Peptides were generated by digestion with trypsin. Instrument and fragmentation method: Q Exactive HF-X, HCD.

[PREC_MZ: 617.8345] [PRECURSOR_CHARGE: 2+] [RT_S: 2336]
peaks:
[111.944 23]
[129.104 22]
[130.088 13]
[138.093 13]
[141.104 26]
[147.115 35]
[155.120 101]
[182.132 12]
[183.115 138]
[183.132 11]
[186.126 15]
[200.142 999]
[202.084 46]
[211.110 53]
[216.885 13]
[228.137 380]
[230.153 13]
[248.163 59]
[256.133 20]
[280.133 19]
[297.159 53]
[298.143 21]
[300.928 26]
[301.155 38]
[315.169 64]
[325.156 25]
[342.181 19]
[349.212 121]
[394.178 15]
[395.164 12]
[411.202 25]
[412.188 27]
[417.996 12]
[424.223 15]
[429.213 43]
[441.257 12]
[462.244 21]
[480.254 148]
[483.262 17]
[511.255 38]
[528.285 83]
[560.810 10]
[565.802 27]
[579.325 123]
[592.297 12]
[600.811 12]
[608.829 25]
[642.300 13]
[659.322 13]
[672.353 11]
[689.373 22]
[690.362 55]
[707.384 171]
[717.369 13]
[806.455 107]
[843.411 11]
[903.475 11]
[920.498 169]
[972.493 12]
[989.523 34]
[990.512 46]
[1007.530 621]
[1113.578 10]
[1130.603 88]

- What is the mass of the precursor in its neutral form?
  1233.654 Da [(m/z − 1.00728) × 2].

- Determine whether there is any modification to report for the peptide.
  No modifications to list.

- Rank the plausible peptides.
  {"NLSNVQVMTTK": 0.99}

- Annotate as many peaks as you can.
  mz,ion
129.104,y1-18
130.088,y1-17
147.115,y1
200.142,a2
202.084,internal SN
211.110,b2-17
228.137,b2
230.153,y2-18
248.163,y2
297.159,b3-18
298.143,b3-17
301.155,internal SNV
315.169,b3
342.181,internal NVQ
349.212,y3
411.202,b4-18
412.188,b4-17
429.213,b4
462.244,y4-18
480.254,y4
511.255,b5-17
528.285,b5
560.810,y10^2+
579.325,y5
608.829,precursor-18^2+
689.373,y6-18
690.362,y6-17
707.384,y6
806.455,y7
903.475,y8-17
920.498,y8
989.523,y9-18
990.512,y9-17
1007.530,y9

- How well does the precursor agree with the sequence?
  Theoretical m/z 617.8266; mass error +12.7 ppm.